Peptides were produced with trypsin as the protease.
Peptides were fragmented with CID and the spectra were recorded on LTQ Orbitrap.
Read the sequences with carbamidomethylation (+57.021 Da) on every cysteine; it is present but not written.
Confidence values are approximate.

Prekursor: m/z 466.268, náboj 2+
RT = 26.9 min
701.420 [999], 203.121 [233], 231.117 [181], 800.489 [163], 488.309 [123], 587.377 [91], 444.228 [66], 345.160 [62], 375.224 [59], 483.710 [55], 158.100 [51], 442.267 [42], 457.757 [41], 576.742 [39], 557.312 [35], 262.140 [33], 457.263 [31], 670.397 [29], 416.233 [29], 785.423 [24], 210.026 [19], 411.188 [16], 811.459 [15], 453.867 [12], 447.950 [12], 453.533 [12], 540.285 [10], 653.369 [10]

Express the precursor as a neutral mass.
930.521 Da, which is the difference m/z − 1.00728 multiplied by 2.

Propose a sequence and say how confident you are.
- MVNVILDK (confidence 0.99)

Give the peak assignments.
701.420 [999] y_6, 203.121 [233] a_2, 231.117 [181] b_2, 800.489 [163] y_7, 488.309 [123] y_4, 587.377 [91] y_5, 444.228 [66] b_4, 345.160 [62] b_3, 375.224 [59] y_3, 483.710 [55] ?, 158.100 [51] ?, 442.267 [42] ?, 457.757 [41] prec-NH3++, 576.742 [39] ?, 557.312 [35] b_5, 262.140 [33] y_2, 457.263 [31] prec-H2O++, 670.397 [29] b_6, 416.233 [29] a_4, 785.423 [24] b_7, 210.026 [19] ?, 411.188 [16] ?, 811.459 [15] ?, 453.867 [12] ?, 447.950 [12] ?, 453.533 [12] ?, 540.285 [10] b_5-NH3, 653.369 [10] b_6-NH3

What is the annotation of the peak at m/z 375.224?
m/z: 375.224 | Ion: y_3 | Description: the last 3 residues (LDK), charge 1+

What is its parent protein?
Glucosamine-6-phosphate isomerase (TMSFP482_17510, A0A5S9C4L5), residues 173 to 180; it is shared, with other genes numbering 5.

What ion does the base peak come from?
m/z: 701.420 | Ion: y_6 | Description: the last 6 residues (NVILDK), charge 1+

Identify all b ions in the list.
b2, b3, b4, b5, b6 and b7.